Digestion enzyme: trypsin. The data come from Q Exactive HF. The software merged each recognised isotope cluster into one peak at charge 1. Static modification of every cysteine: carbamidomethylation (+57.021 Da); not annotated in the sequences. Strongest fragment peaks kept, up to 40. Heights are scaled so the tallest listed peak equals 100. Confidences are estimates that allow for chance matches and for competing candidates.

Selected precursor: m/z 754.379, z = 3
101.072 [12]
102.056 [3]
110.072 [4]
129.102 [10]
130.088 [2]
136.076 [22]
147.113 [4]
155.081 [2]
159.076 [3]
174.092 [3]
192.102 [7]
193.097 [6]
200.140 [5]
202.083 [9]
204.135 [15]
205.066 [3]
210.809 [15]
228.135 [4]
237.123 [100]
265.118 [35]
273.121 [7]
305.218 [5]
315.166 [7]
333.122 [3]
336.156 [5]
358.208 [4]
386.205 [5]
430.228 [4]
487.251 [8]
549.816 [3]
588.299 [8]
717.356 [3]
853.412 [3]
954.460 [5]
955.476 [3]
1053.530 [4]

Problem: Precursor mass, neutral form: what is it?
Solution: 2260.115 Da [(m/z − 1.00728) × 3].

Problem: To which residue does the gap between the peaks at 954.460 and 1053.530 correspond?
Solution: The residue matching the gap of 99.070 is valine (V), residue mass 99.068.

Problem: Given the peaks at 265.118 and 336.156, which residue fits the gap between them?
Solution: With a residue mass of 71.037, alanine (A) matches the gap of 71.038.

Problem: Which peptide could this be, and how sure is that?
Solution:
* TYASNILGM[+15.9949]QLVTHQTGPEGK - 0.99

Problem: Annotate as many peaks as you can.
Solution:
  101.072 Imm-Q
  102.056 Imm-E
  110.072 Imm-H
  129.102 y1-H2O
  130.088 y1-NH3
  136.076 Imm-Y
  147.113 y1
  155.081 int(GP)
  159.076 int(AS)
  200.140 int(NI-CO)
  202.083 int(SN)
  204.135 y2
  205.066 int(GM[+15.9949])
  228.135 int(NI)
  237.123 a2
  265.118 b2
  273.121 int(ASN)
  315.166 y3-H2O
  333.122 int(GM[+15.9949]Q)
  336.156 b3
  386.205 int(ASNI)
  430.228 y4
  487.251 y5
  588.299 y6
  853.412 y8
  954.460 y9
  1053.530 y10

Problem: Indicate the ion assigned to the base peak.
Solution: m/z 237.123 = a2; the first 2 residues (TY), charge 1+, minus CO.

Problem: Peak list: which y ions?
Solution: y1, y2, y4, y5, y6, y8, y9 and y10.

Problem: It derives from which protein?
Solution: Succinate--CoA ligase [ADP-forming] subunit beta (sucC, Q0KE75), residues 71 to 91.

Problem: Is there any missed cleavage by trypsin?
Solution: No, none.